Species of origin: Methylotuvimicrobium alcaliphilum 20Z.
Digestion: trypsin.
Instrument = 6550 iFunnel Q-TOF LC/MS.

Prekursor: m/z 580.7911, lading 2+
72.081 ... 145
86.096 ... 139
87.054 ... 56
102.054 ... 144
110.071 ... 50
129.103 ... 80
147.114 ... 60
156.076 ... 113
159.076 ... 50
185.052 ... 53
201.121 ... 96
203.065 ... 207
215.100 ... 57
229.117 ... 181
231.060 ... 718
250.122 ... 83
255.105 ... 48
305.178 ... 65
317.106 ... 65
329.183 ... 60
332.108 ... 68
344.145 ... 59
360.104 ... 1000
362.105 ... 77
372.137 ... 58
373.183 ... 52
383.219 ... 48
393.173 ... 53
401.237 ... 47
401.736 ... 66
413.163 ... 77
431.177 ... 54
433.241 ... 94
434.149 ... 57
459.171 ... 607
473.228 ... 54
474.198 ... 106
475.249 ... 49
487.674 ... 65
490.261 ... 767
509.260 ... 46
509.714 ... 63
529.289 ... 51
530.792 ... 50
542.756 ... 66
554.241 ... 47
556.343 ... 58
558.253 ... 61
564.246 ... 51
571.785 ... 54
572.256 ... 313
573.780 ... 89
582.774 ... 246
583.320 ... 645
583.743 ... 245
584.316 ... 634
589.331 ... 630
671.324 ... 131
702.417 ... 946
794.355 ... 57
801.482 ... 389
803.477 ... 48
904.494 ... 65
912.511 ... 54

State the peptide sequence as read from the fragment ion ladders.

Neutral precursor mass: 1159.568 Da, from m/z 580.7911 at charge 2+.

y series, C-terminal residue first, counted from water plus a proton (19.018):
y1 147.114: +128.096 = K
y3 305.178: +158.064 = a mass that would fit A + S, or G + T
y4 433.241: +128.063 = Q
y5 490.261: +57.020 = G
y6 589.331: +99.070 = V
y7 702.417: +113.086 = L/I
y8 801.482: +99.065 = V
Remainder from the last y ion to MH+: 359.09 = unidentified residues

b ladder, read from the N-terminal end, beginning with a proton (1.007):
b2 231.060: +230.053 = maybe D + D
b3 360.104: +129.044 = E
b4 459.171: +99.067 = V
b5 572.256: +113.085 = L/I
b6 671.324: +99.068 = V

What the steps support is [230.053]EVLVGQ[158.064]K; they leave the rest open. Mass does not tell L from I, so L stands for either.

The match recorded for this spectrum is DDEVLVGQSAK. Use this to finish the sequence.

230.053: DD, 230.054 by calculation
158.064: SA, 158.069 by calculation
Peptide mass: 1159.572 Da (calculated).

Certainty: 99%
Peak annotations: 147.114 -> y1, 305.178 -> y3, 433.241 -> y4, 490.261 -> y5, 589.331 -> y6, 702.417 -> y7, 801.482 -> y8, 231.060 -> b2, 360.104 -> b3, 459.171 -> b4, 572.256 -> b5, 671.324 -> b6, 129.103 -> y1-H2O, 201.121 -> y2-NH3, 912.511 -> y9-H2O, 554.241 -> b5-H2O, 203.065 -> a2, 332.108 -> a3, 431.177 -> a4, 571.785 -> precursor-H2O 2+, 159.076 -> int SA, 229.117 -> int EV, 344.145 -> int DEV, 72.081 -> Imm-V, 86.096 -> Imm-L/I, 102.054 -> Imm-E